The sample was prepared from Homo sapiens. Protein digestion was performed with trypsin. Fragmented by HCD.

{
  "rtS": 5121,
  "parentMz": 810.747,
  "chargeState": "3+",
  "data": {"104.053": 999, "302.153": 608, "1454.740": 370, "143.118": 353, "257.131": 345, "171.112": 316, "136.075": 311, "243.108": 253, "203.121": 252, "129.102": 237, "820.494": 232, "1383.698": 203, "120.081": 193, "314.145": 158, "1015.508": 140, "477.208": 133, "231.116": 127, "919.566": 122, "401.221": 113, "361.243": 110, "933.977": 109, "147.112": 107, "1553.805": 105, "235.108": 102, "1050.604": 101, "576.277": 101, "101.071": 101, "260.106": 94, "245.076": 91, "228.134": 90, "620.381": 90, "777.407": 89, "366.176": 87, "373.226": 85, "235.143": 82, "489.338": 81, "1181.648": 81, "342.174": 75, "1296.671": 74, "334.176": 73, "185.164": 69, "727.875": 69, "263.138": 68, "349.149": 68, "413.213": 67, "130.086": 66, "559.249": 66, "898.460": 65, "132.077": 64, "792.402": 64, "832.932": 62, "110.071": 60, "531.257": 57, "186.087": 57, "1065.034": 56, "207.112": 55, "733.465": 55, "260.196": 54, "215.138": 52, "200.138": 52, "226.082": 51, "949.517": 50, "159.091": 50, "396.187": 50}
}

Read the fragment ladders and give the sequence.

Given a precursor m/z of 810.747 and a charge of 3+, the neutral mass equals 2429.219 Da.

With water plus a proton (19.018) as the starting point, the y ladder from the C-terminus reads:
y1 147.112: +128.094 = K
y2 260.196: +113.084 = L/I
y3 361.243: +101.047 = T
y4 489.338: +128.095 = K
y5 620.381: +131.043 = M
y6 733.465: +113.084 = L/I
y7 820.494: +87.029 = S
y8 919.566: +99.072 = V
y9 1050.604: +131.038 = M
y10 1181.648: +131.044 = M
y11 1296.671: +115.023 = D
y12 1383.698: +87.027 = S
y13 1454.740: +71.042 = A
y14 1553.805: +99.065 = V
Delta mass, final y ion to intact peptide (MH+): 876.42 = unidentified residues

b series read N-terminus first; origin at a proton (1.007):
b2 171.112: +170.105 = possibly A + V, or G + L/I (order not shown)
b3 302.153: +131.041 = M
b4 401.221: +99.068 = V

Across the two ladders, b 401.221 to the complement of y 1553.805: 476.21 = unidentified residues

Reading, N- to C-terminus: <gap 170.105>MV<gap 476.21>VASDMMVSLMKTLK (unresolved stretches are given as masses). Mass does not tell L from I, so L stands for either.

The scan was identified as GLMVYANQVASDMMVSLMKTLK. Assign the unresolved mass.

GL accounts for the 170.105 gap (calc. 170.106).
YANQ accounts for the 476.21 gap (calc. 476.202).
Total: 2429.219 Da calculated, 2429.219 Da from the precursor.

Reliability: confident, 99%
Marked peaks:
101.071  immonium Q
104.053  immonium M
129.102  y1-H2O
130.086  y1-NH3
136.075  immonium Y
143.118  a2
147.112  y1
171.112  b2
186.087  AN internal
200.138  QV-CO internal
203.121  MV-CO internal
207.112  YA-CO internal
215.138  TL internal
228.134  QV internal
231.116  MV internal
235.108  YA internal
235.143  VY-CO internal
243.108  NQ internal
260.196  y2
263.138  VY internal
302.153  b3
314.145  ANQ internal
334.176  VYA internal
342.174  NQV internal
349.149  YAN internal
361.243  y3
373.226  a4
401.221  b4
413.213  ANQV internal
477.208  YANQ internal
489.338  y4
620.381  y5
727.875  y13^2+
733.465  y6
777.407  y14^2+
820.494  y7
898.460  y16^2+
919.566  y8
933.977  y17^2+
1015.508  y18^2+
1050.604  y9
1065.034  y19^2+
1181.648  y10
1296.671  y11
1383.698  y12
1454.740  y13
1553.805  y14